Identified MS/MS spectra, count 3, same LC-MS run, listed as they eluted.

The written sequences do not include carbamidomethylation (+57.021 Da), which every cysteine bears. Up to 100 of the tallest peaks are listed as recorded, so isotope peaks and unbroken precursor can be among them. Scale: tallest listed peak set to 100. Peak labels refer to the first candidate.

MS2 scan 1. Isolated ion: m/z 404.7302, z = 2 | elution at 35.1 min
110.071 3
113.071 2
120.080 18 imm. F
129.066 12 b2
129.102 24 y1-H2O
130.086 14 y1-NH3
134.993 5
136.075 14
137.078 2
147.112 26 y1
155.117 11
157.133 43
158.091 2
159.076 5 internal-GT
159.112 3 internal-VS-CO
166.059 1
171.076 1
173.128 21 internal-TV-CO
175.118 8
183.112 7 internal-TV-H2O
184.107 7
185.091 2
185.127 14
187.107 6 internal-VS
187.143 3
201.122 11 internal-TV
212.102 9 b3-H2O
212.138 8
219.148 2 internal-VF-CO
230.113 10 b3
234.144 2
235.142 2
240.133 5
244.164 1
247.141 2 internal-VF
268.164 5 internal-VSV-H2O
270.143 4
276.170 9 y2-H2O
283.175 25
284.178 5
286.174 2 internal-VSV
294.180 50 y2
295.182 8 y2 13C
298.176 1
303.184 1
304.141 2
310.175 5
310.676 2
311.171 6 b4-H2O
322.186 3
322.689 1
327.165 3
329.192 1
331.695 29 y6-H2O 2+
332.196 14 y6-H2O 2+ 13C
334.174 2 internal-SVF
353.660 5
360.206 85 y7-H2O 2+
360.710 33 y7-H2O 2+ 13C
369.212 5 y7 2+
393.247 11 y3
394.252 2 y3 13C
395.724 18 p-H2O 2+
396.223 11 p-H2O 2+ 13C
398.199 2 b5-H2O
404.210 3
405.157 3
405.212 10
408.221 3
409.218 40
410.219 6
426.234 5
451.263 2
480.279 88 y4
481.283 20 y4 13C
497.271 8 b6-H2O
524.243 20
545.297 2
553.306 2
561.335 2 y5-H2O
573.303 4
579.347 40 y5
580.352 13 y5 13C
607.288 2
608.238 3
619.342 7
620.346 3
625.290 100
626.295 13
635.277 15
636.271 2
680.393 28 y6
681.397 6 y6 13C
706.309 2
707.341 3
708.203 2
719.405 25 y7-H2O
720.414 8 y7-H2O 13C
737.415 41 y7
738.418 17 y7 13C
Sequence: AGTVSVFK 0.99
Share of listed intensity explained: 63% | Order taken from the database: none

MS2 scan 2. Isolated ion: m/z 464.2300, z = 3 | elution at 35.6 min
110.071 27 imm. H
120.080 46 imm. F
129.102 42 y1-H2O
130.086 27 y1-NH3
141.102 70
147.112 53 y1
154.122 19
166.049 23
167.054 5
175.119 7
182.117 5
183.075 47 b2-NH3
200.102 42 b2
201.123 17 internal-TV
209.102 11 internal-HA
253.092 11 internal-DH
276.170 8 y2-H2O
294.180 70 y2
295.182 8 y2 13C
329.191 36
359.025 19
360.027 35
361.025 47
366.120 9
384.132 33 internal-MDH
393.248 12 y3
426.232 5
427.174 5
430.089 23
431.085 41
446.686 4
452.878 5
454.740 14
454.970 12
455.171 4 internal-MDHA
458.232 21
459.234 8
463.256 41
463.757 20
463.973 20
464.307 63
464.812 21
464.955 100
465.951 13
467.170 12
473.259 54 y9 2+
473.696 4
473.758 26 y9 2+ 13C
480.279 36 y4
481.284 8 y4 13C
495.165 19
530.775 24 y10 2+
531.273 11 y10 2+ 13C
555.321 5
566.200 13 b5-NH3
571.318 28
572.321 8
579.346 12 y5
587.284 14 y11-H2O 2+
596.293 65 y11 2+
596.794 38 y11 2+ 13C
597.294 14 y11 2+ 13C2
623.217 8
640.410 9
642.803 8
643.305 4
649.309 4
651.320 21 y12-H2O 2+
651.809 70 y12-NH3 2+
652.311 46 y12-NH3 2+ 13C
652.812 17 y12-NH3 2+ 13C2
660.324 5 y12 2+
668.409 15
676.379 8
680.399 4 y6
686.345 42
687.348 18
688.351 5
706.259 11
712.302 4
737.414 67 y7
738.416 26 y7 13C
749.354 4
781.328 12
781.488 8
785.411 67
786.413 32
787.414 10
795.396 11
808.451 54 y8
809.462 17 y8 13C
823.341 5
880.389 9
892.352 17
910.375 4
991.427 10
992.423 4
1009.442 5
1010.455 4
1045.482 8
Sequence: AQMDHAGTVSVFK 0.99
Share of listed intensity explained: 50% | Order taken from the database: none

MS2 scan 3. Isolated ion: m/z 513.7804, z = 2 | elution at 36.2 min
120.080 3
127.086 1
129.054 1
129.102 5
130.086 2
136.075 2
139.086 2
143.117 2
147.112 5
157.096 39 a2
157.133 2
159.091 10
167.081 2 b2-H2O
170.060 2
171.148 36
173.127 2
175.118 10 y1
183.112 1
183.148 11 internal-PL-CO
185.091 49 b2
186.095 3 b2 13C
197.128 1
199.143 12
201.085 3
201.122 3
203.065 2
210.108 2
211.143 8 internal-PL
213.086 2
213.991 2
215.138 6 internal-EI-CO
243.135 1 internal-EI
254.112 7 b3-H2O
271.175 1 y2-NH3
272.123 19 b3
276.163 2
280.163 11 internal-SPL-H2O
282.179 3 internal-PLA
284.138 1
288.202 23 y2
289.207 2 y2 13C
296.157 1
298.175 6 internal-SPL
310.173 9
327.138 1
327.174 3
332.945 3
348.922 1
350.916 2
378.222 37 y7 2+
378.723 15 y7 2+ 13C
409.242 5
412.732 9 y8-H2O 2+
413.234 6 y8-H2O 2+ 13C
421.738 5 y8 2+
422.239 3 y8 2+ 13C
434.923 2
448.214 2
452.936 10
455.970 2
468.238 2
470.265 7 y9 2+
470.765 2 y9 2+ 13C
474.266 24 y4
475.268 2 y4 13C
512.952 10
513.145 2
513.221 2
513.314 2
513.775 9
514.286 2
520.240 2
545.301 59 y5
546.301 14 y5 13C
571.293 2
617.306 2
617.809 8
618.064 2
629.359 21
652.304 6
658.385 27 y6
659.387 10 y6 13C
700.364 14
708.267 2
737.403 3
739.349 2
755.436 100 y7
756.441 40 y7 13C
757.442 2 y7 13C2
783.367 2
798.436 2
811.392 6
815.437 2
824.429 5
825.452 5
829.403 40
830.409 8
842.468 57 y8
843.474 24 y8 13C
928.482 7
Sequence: SPSPLAGEIR 0.99
Share of listed intensity explained: 67% | Order taken from the database: G7-E8

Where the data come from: Species sampled: Homo sapiens. Fragmentation used: HCD.